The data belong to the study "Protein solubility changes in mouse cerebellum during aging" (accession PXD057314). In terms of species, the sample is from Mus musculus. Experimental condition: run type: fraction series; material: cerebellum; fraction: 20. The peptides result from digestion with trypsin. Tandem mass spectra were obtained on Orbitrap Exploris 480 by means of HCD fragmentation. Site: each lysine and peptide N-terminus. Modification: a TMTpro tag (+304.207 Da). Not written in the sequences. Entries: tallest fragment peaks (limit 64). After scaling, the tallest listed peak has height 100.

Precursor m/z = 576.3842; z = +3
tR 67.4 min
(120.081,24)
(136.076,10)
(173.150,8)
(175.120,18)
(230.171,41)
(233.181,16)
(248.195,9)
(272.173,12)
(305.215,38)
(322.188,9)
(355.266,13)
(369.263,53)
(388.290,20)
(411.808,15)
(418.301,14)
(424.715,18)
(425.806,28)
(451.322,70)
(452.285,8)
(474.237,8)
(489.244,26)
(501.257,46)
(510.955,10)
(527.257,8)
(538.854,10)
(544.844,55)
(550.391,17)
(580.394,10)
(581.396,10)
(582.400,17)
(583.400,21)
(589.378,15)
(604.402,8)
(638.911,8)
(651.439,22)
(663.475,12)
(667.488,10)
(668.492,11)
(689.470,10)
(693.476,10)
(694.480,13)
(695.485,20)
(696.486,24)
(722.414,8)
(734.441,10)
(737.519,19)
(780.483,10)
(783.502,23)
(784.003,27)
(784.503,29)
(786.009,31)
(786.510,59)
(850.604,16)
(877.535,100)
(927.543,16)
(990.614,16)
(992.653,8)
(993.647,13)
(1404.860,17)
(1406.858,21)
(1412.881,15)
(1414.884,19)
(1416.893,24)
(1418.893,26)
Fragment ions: 451.322 y1 +K, 550.391 y2 +V, 651.439 y3 +T, 780.483 y4 +E, 877.535 y5 +P, 990.614 y6 +I, 737.519 b1 +K, 369.263 b1^2+, 850.604 b2 +I, 425.806 b2^2+, 538.854 b4^2+ +PE, 589.378 b5^2+ +T, 638.911 b6^2+ +V, 305.215 intact tag
Candidate sequences:
1. KIPETVK, probability 99%
Chemical formula: C61[13C]21H142N12[15N]6O20
Explained intensity: 32%
Bond coverage: 6 of 6
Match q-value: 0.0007
Source protein: Exocyst complex component 4 (Exoc4, O35382)
Taxon: Mus musculus
Precursor neutral mass: 1726.131 Da